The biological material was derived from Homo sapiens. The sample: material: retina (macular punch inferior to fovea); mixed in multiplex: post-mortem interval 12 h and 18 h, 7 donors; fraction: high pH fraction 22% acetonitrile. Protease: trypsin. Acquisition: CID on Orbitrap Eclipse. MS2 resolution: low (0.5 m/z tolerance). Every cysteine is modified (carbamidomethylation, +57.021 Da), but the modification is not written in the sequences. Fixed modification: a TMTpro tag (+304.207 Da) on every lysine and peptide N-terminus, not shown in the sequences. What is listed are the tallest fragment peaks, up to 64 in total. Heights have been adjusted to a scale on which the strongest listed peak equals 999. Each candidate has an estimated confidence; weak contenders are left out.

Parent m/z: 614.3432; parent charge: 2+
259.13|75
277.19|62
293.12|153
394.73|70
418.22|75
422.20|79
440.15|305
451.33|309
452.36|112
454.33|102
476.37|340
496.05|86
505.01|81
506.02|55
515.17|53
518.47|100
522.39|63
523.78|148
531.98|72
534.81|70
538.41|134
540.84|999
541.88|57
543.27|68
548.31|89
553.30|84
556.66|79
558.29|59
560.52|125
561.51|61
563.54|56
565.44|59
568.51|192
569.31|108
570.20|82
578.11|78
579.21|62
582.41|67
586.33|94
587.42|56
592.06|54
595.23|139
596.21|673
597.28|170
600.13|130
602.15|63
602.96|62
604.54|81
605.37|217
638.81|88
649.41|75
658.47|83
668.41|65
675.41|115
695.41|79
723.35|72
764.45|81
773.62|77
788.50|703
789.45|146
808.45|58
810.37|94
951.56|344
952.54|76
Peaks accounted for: y2-18 at 259.13 | y2 at 277.19 | b1 at 418.22 | y3-18 at 422.20 | y3 at 440.15 | y4 at 553.30 | p-18(2+) at 605.37 | b4 at 675.41 | y6 at 723.35 | b5 at 788.50 | b5 13C at 789.45 | y7 at 810.37 | b6 at 951.56 | b6 13C at 952.54
Peptide call: ISGLIYEE (98%)
Chemical formula: C50[13C]7H91N9[15N]2O18
Calculated monoisotopic mass: 1226.6719 Da
Precursor mass error: -0.1 ppm
Bonds covered: 5 of 7
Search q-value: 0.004
Protein's organism: Homo sapiens
Precursor neutral mass: 1226.672 Da
Order not shown by the fragments: G3-L4